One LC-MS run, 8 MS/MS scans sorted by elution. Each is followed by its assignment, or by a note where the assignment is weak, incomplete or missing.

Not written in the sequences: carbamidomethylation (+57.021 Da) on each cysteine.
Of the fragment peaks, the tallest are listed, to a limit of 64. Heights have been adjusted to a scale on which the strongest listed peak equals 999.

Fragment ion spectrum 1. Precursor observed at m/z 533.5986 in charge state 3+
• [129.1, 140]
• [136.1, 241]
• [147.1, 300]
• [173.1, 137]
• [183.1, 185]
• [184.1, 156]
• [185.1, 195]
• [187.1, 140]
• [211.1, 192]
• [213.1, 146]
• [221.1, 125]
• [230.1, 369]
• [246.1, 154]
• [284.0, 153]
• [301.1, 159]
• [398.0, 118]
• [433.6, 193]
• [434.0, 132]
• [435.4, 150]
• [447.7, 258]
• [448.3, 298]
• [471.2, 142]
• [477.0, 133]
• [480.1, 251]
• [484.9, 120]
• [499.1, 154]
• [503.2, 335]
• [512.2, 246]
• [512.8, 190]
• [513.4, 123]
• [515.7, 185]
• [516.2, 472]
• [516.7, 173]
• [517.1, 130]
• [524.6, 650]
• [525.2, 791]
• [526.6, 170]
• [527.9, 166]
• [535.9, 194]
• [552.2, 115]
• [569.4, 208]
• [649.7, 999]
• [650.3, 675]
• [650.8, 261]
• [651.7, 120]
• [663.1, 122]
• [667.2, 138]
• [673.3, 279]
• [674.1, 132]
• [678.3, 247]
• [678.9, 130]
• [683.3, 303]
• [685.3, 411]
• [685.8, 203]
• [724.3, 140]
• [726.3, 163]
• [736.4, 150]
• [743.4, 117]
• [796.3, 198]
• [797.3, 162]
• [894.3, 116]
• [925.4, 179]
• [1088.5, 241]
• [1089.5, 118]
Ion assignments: y1 +K 147.1, y4 +DHL 512.2, y5 +G 569.4, y6 +N 683.3, y7 +I 796.3, y8 +E 925.4, y9 +Y 1088.5, y11^2 +PL 649.7, y12^2 +A 685.3, y13^2 +D 743.4, b2 +ND 230.1, b3 +A 301.1, b4 +P 398.0, b9^2 516.2, y1-H2O 129.1, y5-NH3 552.2, b3-NH3 284.0, prec-H2O^3 527.9, imm. Y 136.1, y9 isotope 1089.5
ID: NDAPLYEINGDHLK
Chance of being right: 99%
Calculated monoisotopic mass: 1597.7736 Da

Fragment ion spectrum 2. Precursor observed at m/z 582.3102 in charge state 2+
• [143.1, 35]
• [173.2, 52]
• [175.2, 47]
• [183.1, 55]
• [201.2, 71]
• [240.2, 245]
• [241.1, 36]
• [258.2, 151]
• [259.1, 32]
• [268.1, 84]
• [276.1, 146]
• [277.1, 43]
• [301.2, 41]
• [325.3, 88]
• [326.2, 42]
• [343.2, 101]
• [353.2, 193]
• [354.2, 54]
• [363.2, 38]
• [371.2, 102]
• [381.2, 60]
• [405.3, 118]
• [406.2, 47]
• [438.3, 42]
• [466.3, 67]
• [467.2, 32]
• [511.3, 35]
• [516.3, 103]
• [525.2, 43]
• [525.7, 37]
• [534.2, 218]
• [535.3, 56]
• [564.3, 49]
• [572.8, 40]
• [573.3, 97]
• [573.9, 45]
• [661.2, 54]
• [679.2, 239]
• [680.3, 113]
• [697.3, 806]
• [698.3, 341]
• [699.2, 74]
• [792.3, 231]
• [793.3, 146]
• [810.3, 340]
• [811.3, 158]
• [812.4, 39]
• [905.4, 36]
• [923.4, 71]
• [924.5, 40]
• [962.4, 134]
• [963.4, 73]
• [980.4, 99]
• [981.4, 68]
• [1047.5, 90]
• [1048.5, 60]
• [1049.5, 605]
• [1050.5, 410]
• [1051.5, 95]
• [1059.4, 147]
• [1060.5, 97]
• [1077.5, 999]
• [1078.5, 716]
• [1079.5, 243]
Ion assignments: y4^2 268.1, b2 +TV 201.2, b4 +WE 516.3, b2-H2O 183.1, a2 173.2, prec-H2O^2 573.3
ID: TVWELEKMK
Chance of being right: 50%

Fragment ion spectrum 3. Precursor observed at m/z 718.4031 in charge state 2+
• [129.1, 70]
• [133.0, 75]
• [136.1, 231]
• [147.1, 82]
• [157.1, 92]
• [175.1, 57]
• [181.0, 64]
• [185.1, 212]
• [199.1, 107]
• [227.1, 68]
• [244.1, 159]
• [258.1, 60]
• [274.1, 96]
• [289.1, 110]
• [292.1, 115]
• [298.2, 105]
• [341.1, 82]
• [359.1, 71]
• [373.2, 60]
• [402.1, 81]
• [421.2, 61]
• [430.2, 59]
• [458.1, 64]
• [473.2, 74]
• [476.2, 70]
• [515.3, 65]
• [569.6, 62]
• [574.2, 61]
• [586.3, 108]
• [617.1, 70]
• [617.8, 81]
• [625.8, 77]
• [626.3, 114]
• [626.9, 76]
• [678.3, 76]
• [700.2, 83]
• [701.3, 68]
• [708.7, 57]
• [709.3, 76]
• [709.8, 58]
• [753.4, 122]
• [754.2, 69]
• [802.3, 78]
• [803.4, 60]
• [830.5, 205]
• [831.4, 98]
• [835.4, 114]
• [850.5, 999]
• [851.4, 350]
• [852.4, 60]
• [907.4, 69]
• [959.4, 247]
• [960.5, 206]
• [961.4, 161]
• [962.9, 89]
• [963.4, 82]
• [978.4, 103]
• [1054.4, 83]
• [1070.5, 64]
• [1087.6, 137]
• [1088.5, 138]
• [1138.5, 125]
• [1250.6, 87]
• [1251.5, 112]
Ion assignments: y1 +K 147.1, y2 +P 244.1, y7 753.4, y8 +P 850.5, y9 +Q 978.4, y10 +C 1138.5, y11 +L 1251.5, y11^2 626.3, b2 +LA 185.1, b3 +L 298.2, b4 +C 458.1, b5 +Q 586.3, y1-H2O 129.1, y2-NH3 227.1, a2 157.1, a4 430.2, prec-H2O^2 709.3, y7 isotope 754.2, y8 isotope 851.4
ID: LALCQPPGLELPK
Chance of being right: 99%
Calculated monoisotopic mass: 1434.7905 Da

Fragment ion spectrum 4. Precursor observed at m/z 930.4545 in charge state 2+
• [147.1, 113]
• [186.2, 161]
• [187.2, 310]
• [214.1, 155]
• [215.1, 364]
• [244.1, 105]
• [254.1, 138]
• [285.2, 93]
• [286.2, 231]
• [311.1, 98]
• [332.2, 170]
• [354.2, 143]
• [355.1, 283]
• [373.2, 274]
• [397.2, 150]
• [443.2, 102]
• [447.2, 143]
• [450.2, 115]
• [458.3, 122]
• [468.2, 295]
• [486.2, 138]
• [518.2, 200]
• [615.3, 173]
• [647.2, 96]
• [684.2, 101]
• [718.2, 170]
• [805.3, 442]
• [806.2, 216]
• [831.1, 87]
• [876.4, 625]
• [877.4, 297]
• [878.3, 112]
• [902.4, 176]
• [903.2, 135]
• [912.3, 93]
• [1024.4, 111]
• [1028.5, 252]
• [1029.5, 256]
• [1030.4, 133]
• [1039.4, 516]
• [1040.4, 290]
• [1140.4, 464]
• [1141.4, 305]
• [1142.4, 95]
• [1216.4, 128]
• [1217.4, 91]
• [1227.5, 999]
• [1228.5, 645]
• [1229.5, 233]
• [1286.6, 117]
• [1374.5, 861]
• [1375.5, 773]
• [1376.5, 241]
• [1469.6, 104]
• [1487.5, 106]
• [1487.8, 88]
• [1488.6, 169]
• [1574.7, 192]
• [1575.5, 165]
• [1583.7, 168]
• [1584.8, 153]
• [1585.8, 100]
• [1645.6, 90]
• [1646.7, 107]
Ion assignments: y1 +K 147.1, y4 +GGA 332.2, y5 +D 447.2, y6 +A 518.2, y7 +E 647.2, y8 +A 718.2, y9 +S 805.3, y10 +A 876.4, y11 +Y 1039.4, y12 +T 1140.4, y13 +S 1227.5, y14 +F 1374.5, y15 +L 1487.8, y16 +S 1574.7, y17 +A 1645.6, b2 +TL 215.1, b3 +A 286.2, b4 +S 373.2, b5 +L 486.2, y15-H2O 1469.6, b4-H2O 355.1, b5-H2O 468.2, b6-H2O 615.3, a2 187.2, a5 458.3, y9 isotope 806.2, y10 isotope 877.4, y11 isotope 1040.4, y12 isotope 1141.4, y13 isotope 1228.5, y14 isotope 1375.5, y16 isotope 1575.5, y17 isotope 1646.7
ID: TLASLFSTYASAEADGGAK
Chance of being right: 99%
Calculated monoisotopic mass: 1858.8949 Da

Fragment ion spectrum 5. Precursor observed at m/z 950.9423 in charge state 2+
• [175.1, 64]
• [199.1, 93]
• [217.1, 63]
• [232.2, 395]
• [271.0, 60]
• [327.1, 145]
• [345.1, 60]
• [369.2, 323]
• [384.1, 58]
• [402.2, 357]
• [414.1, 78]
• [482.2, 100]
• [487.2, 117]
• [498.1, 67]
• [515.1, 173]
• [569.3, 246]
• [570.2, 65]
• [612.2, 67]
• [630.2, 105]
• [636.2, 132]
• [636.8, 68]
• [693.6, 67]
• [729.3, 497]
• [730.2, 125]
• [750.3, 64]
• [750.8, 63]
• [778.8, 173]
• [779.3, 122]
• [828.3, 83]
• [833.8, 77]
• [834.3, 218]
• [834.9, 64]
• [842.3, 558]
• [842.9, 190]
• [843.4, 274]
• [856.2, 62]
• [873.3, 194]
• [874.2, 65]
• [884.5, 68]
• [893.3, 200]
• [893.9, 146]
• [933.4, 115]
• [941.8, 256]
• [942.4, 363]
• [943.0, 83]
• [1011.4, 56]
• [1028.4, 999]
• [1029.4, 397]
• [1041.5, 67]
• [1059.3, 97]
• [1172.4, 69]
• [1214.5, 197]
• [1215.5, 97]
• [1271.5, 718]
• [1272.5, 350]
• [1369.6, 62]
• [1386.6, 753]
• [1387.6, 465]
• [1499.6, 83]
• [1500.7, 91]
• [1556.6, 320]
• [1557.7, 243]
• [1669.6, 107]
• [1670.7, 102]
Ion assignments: y1 +R 175.1, y2 +G 232.2, y3 +H 369.2, y4 +L 482.2, y5 +S 569.3, y6 +C 729.3, y7 +L 842.3, y8 +W 1028.4, y9 +W 1214.5, y10 +G 1271.5, y10^2 636.2, y11 +D 1386.6, y11^2 693.6, y12 +L 1499.6, y12^2 750.3, y13 +G 1556.6, y13^2 778.8, y14^2 +Q 842.9, y15^2 +T 893.3, b2 +DT 217.1, b3 +Q 345.1, b4 +G 402.2, b5 +L 515.1, b6 +D 630.2, b8 +GW 873.3, b9 +W 1059.3, b10 +L 1172.4, b14 1669.6, y8-NH3 1011.4, y11-NH3 1369.6, y14-H2O^2 833.8, y15-H2O^2 884.5, b2-H2O 199.1, b3-H2O 327.1, b4-H2O 384.1, b5-NH3 498.1, b6-H2O 612.2, b8-NH3 856.2, b9-H2O 1041.5, a5 487.2, prec-H2O^2 941.8, y5 isotope 570.2, y6 isotope 730.2, b8 isotope 874.2, y8 isotope 1029.4, y9 isotope 1215.5, y10 isotope 1272.5, y11 isotope 1387.6, y12 isotope 1500.7, y13 isotope 1557.7, b14 isotope 1670.7
ID: DTQGLDGWWLCSLHGR
Chance of being right: 99%
Calculated monoisotopic mass: 1899.8686 Da

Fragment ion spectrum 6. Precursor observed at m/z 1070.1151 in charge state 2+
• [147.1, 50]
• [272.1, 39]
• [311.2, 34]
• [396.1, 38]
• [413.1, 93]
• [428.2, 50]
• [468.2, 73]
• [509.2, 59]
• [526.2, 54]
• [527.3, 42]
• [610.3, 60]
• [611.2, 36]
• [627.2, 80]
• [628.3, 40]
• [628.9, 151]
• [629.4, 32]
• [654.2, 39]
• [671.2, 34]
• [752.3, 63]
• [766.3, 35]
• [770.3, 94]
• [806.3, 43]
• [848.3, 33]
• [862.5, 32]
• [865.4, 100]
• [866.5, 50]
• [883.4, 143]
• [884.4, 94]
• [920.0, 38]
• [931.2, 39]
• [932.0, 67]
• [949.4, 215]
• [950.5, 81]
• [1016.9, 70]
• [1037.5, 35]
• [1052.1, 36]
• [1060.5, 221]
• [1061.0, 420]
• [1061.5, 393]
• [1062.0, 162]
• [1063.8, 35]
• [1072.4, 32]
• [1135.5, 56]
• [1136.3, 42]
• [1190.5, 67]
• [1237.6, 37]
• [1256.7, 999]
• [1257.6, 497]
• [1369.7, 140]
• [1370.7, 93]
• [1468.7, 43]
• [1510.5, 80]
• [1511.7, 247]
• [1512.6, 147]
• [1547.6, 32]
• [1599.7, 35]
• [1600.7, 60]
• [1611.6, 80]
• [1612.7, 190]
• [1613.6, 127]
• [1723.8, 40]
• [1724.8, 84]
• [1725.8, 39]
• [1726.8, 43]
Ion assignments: y2 +PR 272.1, y9 949.4, y12 +PPL 1256.7, y12^2 628.9, y13 +I 1369.7, y14 +V 1468.7, y17 +PGT 1723.8, y17^2 862.5, b7 671.2, b8 +V 770.3, b9 +I 883.4, b12 +PPL 1190.5, b3-H2O 311.2, b7-NH3 654.2, b8-H2O 752.3, b9-H2O 865.4, b11-NH3 1060.5, prec-H2O^2 1061.0, b9 isotope 884.4, y9 isotope 950.5, y12 isotope 1257.6, y13 isotope 1370.7
ID: VTQSPGTVIPPLPPPSSVLPR
Chance of being right: 90%
Calculated monoisotopic mass: 2138.2099 Da

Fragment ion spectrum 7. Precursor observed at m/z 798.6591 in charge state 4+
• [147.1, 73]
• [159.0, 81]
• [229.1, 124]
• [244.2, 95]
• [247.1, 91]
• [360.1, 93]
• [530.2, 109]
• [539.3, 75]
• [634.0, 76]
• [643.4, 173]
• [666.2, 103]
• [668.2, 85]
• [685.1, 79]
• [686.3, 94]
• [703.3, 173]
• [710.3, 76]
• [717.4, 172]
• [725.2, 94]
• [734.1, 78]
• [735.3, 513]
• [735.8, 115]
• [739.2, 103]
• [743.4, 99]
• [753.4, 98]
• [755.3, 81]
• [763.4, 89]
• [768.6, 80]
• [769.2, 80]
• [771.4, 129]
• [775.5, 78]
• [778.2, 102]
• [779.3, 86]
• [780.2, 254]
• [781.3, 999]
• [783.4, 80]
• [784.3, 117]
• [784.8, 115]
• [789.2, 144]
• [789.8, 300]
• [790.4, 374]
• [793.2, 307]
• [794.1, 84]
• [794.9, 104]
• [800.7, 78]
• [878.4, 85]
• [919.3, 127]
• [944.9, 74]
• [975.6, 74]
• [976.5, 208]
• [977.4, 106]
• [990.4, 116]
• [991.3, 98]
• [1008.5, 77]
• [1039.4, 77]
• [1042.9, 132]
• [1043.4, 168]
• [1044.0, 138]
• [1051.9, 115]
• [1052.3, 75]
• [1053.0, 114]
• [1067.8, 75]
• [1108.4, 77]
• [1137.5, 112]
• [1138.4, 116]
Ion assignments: y1 +K 147.1, y4^2 +LVQ 244.2, y6 +TD 703.3, y8 +SW 976.5, y13^2 800.7, b17^2 1008.5, b18^2 +S 1051.9, b19^2 +L 1108.4, b20^3 +S 768.6, y6-NH3 686.3, b7-H2O 743.4, a9 975.6, imm. W 159.0, y8 isotope 977.4
ID: LGAKEDFLEIQNHPFFESLSWTDLVQK
Chance of being right: 90%
Calculated monoisotopic mass: 3190.5975 Da

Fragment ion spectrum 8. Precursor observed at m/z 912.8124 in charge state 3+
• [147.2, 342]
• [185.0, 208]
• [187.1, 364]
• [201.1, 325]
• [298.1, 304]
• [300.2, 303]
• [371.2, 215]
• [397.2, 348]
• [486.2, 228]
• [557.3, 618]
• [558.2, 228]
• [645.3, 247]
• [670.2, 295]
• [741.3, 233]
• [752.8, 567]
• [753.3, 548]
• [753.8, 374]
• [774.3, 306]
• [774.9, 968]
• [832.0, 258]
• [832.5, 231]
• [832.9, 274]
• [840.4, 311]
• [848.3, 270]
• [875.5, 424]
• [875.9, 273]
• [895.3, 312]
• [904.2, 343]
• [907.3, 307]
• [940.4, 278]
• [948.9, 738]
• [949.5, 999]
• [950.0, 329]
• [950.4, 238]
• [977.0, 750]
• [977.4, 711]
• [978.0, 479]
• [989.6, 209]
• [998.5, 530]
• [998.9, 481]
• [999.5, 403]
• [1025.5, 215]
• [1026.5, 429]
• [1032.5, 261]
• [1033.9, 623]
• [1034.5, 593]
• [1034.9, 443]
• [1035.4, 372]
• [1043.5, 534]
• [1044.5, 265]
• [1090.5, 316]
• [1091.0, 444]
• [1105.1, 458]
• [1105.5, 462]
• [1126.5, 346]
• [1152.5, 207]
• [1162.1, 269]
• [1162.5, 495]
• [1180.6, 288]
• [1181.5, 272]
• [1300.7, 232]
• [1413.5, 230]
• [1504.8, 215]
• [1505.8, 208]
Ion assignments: y7 875.5, y9 +PA 1043.5, y10 +H 1180.6, y14 1504.8, y14^2 752.8, y16^2 +GT 832.0, y17^2 +S 875.9, y18^2 +F 949.5, y19^2 +V 998.5, y20^2 +A 1033.9, y21^2 +L 1091.0, y22^2 +A 1126.5, b4 486.2, b5 +A 557.3, b6 +L 670.2, b7 +A 741.3, b7^2 371.2, b8 +V 840.4, y19-H2O^2 989.6, a2 201.1, y18-NH3^2 or y18-H2O^2 940.4, b5 isotope 558.2, y9 isotope 1044.5, y14 isotope 1505.8
ID: DLEQALAVFSGTPGGLHPALCSLNLR
Chance of being right: 90%
Calculated monoisotopic mass: 2735.4065 Da

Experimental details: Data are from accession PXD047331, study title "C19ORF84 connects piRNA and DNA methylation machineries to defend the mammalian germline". The sample was obtained from Mus musculus. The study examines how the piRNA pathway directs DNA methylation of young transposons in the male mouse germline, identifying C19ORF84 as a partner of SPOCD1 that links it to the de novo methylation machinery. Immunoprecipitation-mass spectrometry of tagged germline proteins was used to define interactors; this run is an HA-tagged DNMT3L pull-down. Cleavage enzyme: trypsin. Acquisition details: instrument Orbitrap Fusion Lumos, fragmentation HCD. Fragment tolerance: 0.5 m/z.